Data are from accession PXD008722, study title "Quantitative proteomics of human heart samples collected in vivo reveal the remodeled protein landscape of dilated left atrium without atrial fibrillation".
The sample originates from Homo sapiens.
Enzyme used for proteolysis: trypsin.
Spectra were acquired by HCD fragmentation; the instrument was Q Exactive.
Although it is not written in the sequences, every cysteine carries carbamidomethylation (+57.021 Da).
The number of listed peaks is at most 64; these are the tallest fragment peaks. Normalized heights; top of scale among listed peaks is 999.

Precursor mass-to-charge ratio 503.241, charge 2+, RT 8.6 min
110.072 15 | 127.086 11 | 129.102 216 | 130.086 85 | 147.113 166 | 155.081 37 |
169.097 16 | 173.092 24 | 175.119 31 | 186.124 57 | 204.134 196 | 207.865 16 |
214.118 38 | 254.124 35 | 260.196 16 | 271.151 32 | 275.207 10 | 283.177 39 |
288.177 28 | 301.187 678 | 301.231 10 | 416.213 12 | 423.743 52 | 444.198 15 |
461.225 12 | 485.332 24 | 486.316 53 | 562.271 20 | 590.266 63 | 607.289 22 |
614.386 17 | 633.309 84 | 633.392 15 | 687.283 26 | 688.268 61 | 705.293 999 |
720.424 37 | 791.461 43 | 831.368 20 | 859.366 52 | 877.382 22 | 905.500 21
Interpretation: NRW[+3.9949]EDPGK
Probability correct: 90%
Modifications: oxidation to kynurenine on W3
Chemical formula: C42H64N14O15
Residues whose order the peaks leave open: N1-R2
Peaks accounted for:
127.086	internal PG-CO
129.102	y1-H2O
130.086	y1-NH3
147.113	y1
155.081	internal PG
186.124	y2-H2O
204.134	y2
254.124	b2-NH3
271.151	b2
283.177	y3-H2O
301.187	y3
416.213	y4
444.198	b3-NH3
461.225	b3
562.271	a4
590.266	b4
687.283	b5-H2O
688.268	b5-NH3
705.293	b5
831.368	a7
859.366	b7